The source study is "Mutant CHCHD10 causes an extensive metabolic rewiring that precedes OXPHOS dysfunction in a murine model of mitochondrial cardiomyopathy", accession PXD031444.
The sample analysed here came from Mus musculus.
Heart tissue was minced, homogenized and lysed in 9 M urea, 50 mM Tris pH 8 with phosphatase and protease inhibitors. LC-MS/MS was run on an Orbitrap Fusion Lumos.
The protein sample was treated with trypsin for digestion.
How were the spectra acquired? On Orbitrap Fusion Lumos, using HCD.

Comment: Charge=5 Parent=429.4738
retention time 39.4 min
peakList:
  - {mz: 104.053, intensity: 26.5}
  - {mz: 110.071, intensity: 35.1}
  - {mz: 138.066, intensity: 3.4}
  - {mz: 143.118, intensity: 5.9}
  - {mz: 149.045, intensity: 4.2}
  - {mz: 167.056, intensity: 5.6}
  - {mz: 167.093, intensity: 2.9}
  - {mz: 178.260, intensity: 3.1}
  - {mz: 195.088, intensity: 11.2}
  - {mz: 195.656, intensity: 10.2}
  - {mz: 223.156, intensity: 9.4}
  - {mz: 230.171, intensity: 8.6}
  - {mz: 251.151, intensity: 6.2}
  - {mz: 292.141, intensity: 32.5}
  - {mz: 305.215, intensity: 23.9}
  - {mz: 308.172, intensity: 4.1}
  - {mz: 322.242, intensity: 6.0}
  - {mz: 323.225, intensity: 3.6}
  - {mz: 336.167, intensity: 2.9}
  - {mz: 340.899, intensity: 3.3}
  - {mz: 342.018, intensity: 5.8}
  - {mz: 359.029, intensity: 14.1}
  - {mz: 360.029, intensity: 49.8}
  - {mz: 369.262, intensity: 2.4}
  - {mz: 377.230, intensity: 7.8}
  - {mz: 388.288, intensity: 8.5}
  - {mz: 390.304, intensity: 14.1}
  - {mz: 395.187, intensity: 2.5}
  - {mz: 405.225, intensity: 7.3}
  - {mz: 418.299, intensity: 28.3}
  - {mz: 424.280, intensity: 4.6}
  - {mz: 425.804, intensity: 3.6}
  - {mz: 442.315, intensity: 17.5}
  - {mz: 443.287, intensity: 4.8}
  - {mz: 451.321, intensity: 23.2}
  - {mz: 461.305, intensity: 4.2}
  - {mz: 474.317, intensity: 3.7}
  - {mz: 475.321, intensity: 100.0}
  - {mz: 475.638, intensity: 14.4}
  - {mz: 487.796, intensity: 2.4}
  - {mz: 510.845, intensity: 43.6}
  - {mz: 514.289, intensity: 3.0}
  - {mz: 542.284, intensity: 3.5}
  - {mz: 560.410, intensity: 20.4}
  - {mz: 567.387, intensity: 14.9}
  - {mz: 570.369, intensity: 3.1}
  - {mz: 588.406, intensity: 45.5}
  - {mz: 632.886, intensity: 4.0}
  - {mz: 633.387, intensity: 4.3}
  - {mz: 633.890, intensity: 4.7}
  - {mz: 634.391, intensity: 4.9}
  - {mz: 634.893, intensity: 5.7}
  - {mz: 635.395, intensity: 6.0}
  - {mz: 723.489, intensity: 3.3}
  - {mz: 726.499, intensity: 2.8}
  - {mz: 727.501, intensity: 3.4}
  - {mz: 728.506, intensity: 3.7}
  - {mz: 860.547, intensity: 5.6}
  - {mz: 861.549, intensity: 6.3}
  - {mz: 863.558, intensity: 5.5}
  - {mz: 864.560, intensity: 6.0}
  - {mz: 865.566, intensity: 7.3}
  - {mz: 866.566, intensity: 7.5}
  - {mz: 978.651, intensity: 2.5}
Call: [TMTpro]-IGIMPGHIHK[TMTpro]K[TMTpro]
Assignment confidence: 0.99
Modifications: a TMTpro tag on the N-terminus, a TMTpro tag on K10 and a TMTpro tag on K11 | Chemical formula: C80[13C]21H170N20[15N]6O21S | Mass error: +2.1 ppm | Bonds covered: 10 of 10 | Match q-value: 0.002 | Species: Mus musculus | Precursor neutral mass: 2142.333 Da
Peak labels: y1 = 451.32 | y2^2 = 442.32 | y3^2 = 510.85 | y3^3 = 340.90 | y4^2 = 567.39 | y5^3 = 424.28 | y6^3 = 443.29 | y7^3 = 475.64 | b1 = 418.30 | b2 = 475.32 | b3 = 588.41 | a1 = 390.30 | a3 = 560.41 | GH-CO internal = 167.09 | GH internal = 195.09 | HI-CO internal = 223.16 | HI internal = 251.15 | PGH internal = 292.14 | GHI internal = 308.17 | PGHI internal = 405.23 | PGHIH internal = 542.28 | HK[TMTpro] internal = 570.37 | M immonium = 104.05 | H immonium = 110.07 | cleaved tag = 305.22